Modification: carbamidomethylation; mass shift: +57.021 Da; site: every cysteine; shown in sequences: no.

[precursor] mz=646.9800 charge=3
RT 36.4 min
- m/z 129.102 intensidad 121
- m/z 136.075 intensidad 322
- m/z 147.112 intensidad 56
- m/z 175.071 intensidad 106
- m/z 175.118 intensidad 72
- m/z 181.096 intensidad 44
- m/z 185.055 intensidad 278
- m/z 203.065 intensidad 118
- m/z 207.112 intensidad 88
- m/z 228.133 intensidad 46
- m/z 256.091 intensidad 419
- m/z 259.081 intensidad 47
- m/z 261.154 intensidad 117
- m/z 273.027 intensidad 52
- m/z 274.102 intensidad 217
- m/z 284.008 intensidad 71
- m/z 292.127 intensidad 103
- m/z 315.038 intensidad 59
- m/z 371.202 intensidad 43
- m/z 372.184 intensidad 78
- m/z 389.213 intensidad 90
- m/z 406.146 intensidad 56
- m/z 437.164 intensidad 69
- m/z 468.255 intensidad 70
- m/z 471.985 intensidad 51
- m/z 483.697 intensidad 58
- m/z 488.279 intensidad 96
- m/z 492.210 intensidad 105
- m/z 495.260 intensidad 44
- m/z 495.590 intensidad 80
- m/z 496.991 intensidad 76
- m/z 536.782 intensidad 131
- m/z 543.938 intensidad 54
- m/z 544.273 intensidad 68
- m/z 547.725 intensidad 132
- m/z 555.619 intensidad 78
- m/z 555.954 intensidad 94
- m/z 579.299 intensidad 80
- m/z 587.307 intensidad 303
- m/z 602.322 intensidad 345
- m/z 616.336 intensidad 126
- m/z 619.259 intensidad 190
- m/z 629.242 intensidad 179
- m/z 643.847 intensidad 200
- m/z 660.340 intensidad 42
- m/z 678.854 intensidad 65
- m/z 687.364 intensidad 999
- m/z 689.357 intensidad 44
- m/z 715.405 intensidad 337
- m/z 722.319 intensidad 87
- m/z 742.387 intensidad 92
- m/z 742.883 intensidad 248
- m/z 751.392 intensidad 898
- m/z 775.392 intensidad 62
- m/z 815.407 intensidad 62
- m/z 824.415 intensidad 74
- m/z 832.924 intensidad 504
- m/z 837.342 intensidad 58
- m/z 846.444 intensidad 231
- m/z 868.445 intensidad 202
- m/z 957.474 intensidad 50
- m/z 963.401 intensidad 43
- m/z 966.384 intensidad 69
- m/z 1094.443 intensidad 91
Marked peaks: 175.118 [y1 +R], 616.336 [y6], 468.255 [y8^2 +YR], 536.782 [y9^2 +H], 587.307 [y10^2 +T], 643.847 [y11^2 +I], 687.364 [y12^2 +S], 751.392 [y13^2 +Q], 832.924 [y14^2 +Y], 555.619 [y14^3], 868.445 [y15^2 +A], 579.299 [y15^3], 203.065 [b2 +DS], 274.102 [b3 +A], 437.164 [b4 +Y], 678.854 [y12-NH3^2], 742.387 [y13-H2O^2], 742.883 [y13-NH3^2], 824.415 [y14-NH3^2], 185.055 [b2-H2O], 256.091 [b3-H2O], 175.071 [a2], 292.127 [int(YQ)], 136.075 [imm Y], 555.954 [y14^3 isotope]
Sequences that fit:
1. DSAYQSITHYRPVSASR selected as M+1 (strong, 90%)
Calculated mass: 1936.9391 Da
Backbone bonds with an ion: 10 of 16
Source protein: Emerin (EMD, P50402)
Taxon: Homo sapiens
Measured neutral mass: 1937.918 Da (M+1 peak)
Stretches of unproven order: D1-S2, Y10-R11, P12-S16

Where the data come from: The sample under study is from Homo sapiens. The proteins were cleaved with trypsin. Frag. method: HCD.